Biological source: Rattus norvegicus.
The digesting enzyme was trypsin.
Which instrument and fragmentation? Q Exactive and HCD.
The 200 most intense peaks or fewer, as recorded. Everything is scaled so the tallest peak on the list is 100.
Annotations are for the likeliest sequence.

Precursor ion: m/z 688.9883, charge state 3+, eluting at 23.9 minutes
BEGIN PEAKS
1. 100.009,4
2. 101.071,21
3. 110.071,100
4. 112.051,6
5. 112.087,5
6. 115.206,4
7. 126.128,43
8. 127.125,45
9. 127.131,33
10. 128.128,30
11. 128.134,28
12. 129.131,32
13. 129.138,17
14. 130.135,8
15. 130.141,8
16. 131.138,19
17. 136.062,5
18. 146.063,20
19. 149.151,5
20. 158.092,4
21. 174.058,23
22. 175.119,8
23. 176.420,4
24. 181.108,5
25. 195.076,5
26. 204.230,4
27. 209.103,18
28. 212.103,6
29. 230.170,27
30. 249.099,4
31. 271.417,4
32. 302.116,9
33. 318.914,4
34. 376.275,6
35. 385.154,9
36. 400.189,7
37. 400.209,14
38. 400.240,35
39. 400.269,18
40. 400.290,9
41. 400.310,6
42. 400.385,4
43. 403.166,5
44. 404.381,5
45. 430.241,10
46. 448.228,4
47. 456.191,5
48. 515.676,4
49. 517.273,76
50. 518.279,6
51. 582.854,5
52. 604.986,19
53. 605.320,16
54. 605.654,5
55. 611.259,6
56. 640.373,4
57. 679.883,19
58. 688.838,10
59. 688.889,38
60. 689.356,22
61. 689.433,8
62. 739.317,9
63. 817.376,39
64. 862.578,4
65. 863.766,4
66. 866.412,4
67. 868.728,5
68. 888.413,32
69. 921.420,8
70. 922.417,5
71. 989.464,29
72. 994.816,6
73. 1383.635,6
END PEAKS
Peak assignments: 175.119 is y1+; 430.241 is y4+; 517.273 is y5+; 817.376 is y9+; 888.413 is y10+; 989.464 is y11+; 174.058 is b1+; 302.116 is b2+; 403.166 is b3+; 611.259 is b5+; 739.317 is b7+; 158.092 is y1-NH3+; 400.189 is y9-H2O++; 385.154 is b3-H2O+; 456.191 is b4-H2O+; 921.420 is b9-H2O+; 146.063 is a1+; 181.108 is AH-CO internal; 209.103 is AH internal; 101.071 is immonium Q; 110.071 is immonium H; 112.087 is immonium R-NH3; 126.128 is tag reporter; 127.125 is tag reporter; 127.131 is tag reporter; 128.128 is tag reporter; 128.134 is tag reporter; 129.131 is tag reporter; 129.138 is tag reporter; 130.135 is tag reporter; 130.141 is tag reporter; 131.138 is tag reporter; 518.279 is y5+ isotope; 922.417 is b9-H2O+ isotope
Likeliest peptide: (ac)-MQTAHAGLSHTAGGADSPTGR (99%)
Mods: acetylation on the N-terminus
Formula: C83H133N29O31S
Calculated mass: 2063.9443 Da
Backbone bonds with an ion: 11 of 20
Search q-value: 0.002
Protein match: L antigen family member 3 (Lage3, A6KRQ5)
Protein's organism: Rattus norvegicus